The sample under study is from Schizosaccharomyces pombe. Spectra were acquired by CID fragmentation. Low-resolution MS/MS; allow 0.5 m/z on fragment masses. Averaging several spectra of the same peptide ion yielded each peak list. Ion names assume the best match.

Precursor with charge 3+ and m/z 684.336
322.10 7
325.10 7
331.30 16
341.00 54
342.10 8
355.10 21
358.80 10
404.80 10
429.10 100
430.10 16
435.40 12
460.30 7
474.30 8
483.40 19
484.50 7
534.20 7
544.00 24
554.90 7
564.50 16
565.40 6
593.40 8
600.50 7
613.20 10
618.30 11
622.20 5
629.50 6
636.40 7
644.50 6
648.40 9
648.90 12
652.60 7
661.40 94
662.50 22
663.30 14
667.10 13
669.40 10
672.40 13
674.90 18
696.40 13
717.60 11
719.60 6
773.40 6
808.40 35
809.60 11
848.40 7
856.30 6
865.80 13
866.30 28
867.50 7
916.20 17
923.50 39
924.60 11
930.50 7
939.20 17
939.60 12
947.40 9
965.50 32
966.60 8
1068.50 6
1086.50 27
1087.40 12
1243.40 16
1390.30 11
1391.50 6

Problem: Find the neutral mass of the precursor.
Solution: 2049.986 Da, which is the difference m/z − 1.00728 multiplied by 3.

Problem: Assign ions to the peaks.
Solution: 322.10 y(2) | 435.40 y(3) | 661.40 y(5) | 331.30 y(5)++ | 808.40 y(6) | 404.80 y(6)++ | 923.50 y(7) | 1086.50 y(8) | 544.00 y(8)++ | 593.40 y(9)++ | 667.10 y(10)++ | 717.60 y(11)++ | 460.30 b(4) | 618.30 b(6) | 866.30 b(8) | 965.50 b(9) | 483.40 b(9)++ | 622.20 b(11)++ | 865.80 b(15)++ | 939.20 b(16)++ | 1068.50 y(8)-H2O | 848.40 b(8)-H2O | 474.30 b(9)-H2O++ | 613.20 b(11)-H2O++ | 662.50 y(5) M+1 | 809.60 y(6) M+1 | 924.60 y(7) M+1 | 966.60 b(9) M+1 | 1087.40 y(8) M+1

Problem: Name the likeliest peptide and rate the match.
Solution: AQLM(ox)GTTFVYDFPELFR, high, 99%

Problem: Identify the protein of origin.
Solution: Acetyl-CoA carboxylase (cut6, P78820), residues 1538 to 1554.